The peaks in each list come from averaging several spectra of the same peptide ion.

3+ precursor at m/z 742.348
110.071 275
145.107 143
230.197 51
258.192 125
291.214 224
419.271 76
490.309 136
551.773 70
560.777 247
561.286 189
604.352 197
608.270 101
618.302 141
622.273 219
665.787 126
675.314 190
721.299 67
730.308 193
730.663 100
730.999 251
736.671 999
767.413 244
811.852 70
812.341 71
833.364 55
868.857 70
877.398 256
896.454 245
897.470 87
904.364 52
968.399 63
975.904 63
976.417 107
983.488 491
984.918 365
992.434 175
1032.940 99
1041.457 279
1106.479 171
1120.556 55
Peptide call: [+144.1021]-ISSESNDNNHSEYNAQK[+144.1021]
Confidence: 0.99
Could also be: none
PTMs: an iTRAQ 4-plex tag on the N-terminus and an iTRAQ 4-plex tag on K17; Chemical formula: C85[13C]6H141N27[15N]2O36; Monoisotopic mass: 2224.0236 Da; Intensity explained: 61%; Backbone bonds with an ion: 10 of 16
Assignments:
110.071 275 imm H
145.107 143 intact tag
230.197 51 a1+
258.192 125 b1+
291.214 224 y1+
419.271 76 y2+
490.309 136 y3+
551.773 70 y8-H2O++
560.777 247 y8++
561.286 189 y8++ isotope
604.352 197 y4+
608.270 101 none
618.302 141 none
622.273 219 none
665.787 126 none
675.314 190 none
721.299 67 b12-NH3++
730.308 193 none
730.663 100 none
730.999 251 none
736.671 999 p-NH3+++
767.413 244 y5+
811.852 70 none
812.341 71 none
833.364 55 none
868.857 70 none
877.398 256 b7+
896.454 245 y6+
897.470 87 y6+ isotope
904.364 52 none
968.399 63 none
975.904 63 y16-NH3++
976.417 107 y16-NH3++ isotope
983.488 491 y7+
984.918 365 none
992.434 175 none
1032.940 99 none
1041.457 279 none
1106.479 171 none
1120.556 55 y8+

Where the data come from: This sample is of Plasmodium falciparum origin. MS2 fragmentation method: HCD.